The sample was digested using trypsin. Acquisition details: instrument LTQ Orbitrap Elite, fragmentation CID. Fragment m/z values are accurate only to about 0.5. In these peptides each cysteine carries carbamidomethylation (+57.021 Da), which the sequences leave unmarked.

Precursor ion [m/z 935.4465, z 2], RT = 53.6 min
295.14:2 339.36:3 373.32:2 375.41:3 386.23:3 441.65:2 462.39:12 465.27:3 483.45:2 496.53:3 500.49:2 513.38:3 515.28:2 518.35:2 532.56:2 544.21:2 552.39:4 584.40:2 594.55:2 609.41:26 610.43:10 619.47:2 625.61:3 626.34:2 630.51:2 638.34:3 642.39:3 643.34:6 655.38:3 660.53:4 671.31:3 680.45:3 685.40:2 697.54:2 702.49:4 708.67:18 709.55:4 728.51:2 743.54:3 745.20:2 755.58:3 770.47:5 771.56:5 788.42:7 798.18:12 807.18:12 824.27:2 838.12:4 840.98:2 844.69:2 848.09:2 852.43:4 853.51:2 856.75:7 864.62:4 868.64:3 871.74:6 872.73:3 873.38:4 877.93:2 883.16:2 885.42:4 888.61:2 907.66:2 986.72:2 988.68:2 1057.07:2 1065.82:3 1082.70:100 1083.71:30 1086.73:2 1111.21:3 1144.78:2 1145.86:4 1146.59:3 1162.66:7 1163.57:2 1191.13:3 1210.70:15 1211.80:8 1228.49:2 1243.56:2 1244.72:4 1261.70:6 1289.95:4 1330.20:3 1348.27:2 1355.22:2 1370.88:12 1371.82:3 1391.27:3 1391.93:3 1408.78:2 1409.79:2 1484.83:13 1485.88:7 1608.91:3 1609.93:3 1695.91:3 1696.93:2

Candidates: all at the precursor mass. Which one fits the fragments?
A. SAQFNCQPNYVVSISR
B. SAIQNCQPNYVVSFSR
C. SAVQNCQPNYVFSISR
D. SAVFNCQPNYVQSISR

Candidate C, SAVQNCQPNYVFSISR.

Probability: 99%
Explained peaks:
m/z 375.41: y3
m/z 386.23: b4
m/z 462.39: y4
m/z 609.41: y5
m/z 610.43: y5 iso1
m/z 642.39: b6-H2O
m/z 643.34: b6-NH3
m/z 660.53: b6
m/z 708.67: y6
m/z 709.55: y6 iso1
m/z 770.47: b7-H2O
m/z 788.42: b7
m/z 798.18: y13-H2O^2
m/z 807.18: y13^2
m/z 871.74: y7
m/z 872.73: y7 iso1
m/z 885.42: b8
m/z 1082.70: y9
m/z 1083.71: y9 iso1
m/z 1162.66: b10
m/z 1163.57: b10 iso1
m/z 1210.70: y10
m/z 1211.80: y10 iso1
m/z 1244.72: b11-NH3
m/z 1261.70: b11
m/z 1370.88: y11
m/z 1371.82: y11 iso1
m/z 1408.78: b12
m/z 1409.79: b12 iso1
m/z 1484.83: y12
m/z 1485.88: y12 iso1
m/z 1608.91: b14
m/z 1609.93: b14 iso1
m/z 1695.91: b15
m/z 1696.93: b15 iso1